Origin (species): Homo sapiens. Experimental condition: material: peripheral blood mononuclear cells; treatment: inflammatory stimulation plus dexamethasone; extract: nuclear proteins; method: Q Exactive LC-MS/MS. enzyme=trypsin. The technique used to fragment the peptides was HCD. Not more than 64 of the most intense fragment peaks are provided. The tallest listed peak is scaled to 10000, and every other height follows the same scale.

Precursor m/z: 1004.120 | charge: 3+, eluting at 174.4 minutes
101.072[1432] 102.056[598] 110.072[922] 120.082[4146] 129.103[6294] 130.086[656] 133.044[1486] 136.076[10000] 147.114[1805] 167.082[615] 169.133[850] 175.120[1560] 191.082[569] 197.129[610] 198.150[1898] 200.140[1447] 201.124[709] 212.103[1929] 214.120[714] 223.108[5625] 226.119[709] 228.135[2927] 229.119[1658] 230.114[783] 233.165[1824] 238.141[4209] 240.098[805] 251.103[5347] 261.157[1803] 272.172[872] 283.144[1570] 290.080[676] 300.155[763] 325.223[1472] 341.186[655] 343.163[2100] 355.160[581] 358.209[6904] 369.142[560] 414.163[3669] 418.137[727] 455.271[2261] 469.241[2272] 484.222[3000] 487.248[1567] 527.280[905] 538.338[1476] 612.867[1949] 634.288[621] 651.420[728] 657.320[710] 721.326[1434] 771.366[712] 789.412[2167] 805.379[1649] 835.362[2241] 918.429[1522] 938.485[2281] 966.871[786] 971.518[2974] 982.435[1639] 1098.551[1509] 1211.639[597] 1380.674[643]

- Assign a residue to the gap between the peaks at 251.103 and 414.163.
  gap=163.060; residue=tyrosine (Y); residue mass=163.063

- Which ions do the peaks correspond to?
  147.114 y1 | 261.157 y2 | 358.209 y3 | 487.248 y4 | 634.288 y5 | 721.326 y6 | 835.362 y7 | 982.435 y8 | 251.103 b2 | 414.163 b3 | 1098.551 b9 | 1211.639 b10 | 129.103 y1-H2O | 130.086 y1-NH3 | 341.186 y3-NH3 | 469.241 y4-H2O | 657.320 y6-CH4SO | 771.366 y7-CH4SO | 918.429 y8-CH4SO | 223.108 a2 | 169.133 int. PV-CO | 197.129 int. PV | 201.124 int. ID-CO | 212.103 int. PN | 214.120 int. NV | 229.119 int. ID | 290.080 int. C(cam)E | 325.223 int. PVK | 418.137 int. C(cam)EQ | 538.338 int. PVKNV | 651.420 int. PVKNVI | 101.072 imm. Q | 102.056 imm. E | 120.082 imm. F | 133.044 imm. C(cam) | 136.076 imm. Y

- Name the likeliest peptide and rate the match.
  1. SYYFPVKNVIDGDLC(cam)EQFNSM(ox)EPNK (highly likely)

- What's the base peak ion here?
  That peak, m/z 136.076, is imm. Y: the immonium ion of tyrosine.